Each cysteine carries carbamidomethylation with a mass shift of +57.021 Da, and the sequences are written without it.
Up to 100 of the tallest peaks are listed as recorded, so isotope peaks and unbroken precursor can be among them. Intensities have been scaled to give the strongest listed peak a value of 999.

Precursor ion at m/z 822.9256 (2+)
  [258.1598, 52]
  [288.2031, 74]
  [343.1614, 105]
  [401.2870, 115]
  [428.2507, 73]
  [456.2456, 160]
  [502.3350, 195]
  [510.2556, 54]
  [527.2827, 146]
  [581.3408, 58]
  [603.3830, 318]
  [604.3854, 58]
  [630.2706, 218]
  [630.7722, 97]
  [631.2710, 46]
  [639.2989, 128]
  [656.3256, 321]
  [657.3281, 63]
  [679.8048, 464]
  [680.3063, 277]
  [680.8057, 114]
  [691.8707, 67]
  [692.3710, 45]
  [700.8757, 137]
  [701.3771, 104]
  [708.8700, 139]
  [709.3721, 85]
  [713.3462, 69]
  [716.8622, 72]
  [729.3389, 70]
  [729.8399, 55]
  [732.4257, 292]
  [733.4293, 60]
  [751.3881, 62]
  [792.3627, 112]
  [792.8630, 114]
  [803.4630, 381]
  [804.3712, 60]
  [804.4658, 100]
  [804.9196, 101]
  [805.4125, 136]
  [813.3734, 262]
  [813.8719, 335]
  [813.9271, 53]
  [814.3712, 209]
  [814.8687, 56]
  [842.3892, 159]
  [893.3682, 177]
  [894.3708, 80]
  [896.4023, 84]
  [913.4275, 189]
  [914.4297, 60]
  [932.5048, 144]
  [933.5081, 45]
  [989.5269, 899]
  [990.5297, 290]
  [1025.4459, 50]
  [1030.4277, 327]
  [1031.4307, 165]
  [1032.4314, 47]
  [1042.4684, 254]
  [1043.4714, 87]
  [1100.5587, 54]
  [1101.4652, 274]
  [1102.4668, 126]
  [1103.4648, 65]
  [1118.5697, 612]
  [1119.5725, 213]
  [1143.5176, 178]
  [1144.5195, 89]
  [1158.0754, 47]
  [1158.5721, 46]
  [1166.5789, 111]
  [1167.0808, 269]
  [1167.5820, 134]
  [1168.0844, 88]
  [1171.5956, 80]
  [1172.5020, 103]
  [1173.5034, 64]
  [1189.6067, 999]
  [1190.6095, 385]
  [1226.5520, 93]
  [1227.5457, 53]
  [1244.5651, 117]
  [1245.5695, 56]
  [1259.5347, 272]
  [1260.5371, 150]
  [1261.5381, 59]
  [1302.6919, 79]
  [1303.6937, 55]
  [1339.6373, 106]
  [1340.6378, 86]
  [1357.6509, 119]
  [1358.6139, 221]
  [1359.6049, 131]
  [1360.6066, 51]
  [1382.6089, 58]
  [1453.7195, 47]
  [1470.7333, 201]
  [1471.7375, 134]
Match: DLNIAEGEAETTLLR [high]
PTMs: none
Chemical formula: C69H117N19O27
Calculated monoisotopic mass: 1643.8366 Da
Error: +0.0 ppm
Cleavages seen: 13 of 14
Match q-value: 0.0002
Protein: Probable glycine dehydrogenase (decarboxylating) subunit 1 (gcvPA, P64217)
Taxon: Staphylococcus aureus
Observed mass: 1643.837 Da
Assignments:
y11+ 1189.61
y9+ 989.53
y10+ 1118.57
y11+ iso1 1190.61
y7+ 803.46
b6+ 656.33
y5+ 603.38
y6+ 732.43
y9+ iso1 990.53
b10+ 1042.47
y10+ iso1 1119.57
b14+ 1470.73
y4+ 502.34
b9+ 913.43
b11+ 1143.52
b4+ 456.25
b8+ 842.39
b5+ 527.28
y8+ 932.50
y13++ 708.87
b14+ iso1 1471.74
b6-NH3+ 639.30
b13+ 1357.65
b12+ 1244.57
y3+ 401.29
b13-H2O+ 1339.64
b3+ 343.16
y7+ iso1 804.47
b12-H2O+ 1226.55
b11+ iso1 1144.52
b10+ iso1 1043.47
b13-H2O+ iso1 1340.64
y13++ iso1 709.37
b9-NH3+ 896.40
y11-H2O+ 1171.60
y12+ 1302.69
y2+ 288.20
a4+ 428.25
b7+ 713.35
b6+ iso1 657.33
b9+ iso1 914.43
y6+ iso1 733.43
y5+ iso1 604.39
b12+ iso1 1245.57
y12+ iso1 1303.69
b5-NH3+ 510.26
y10-H2O+ 1100.56
b12-H2O+ iso1 1227.55
parent-H2O++ 813.93
b10-NH3+ 1025.45
b14-NH3+ 1453.72
y8+ iso1 933.51

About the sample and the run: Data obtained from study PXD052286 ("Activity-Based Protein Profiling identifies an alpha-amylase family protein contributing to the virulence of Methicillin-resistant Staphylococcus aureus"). In terms of species, the sample is from Staphylococcus aureus. Live cells labelled with biotinylated probes (2 µM) or DMSO, lysed in RIPA, streptavidin enrichment, on-bead trypsin digestion, C18 cleanup; nanoLC C18 60 min gradient, Orbitrap Exploris 480 DDA Top20; Proteome Discoverer 2.5. The sample: strain: USA300 JE2; material: cells; medium: tryptic soy agar with 100 mM MgCl2; time: 24 h growth; extract: streptavidin enrichment of probe-labelled proteins. Cleavage enzyme: trypsin. Fragment ions were generated by CID.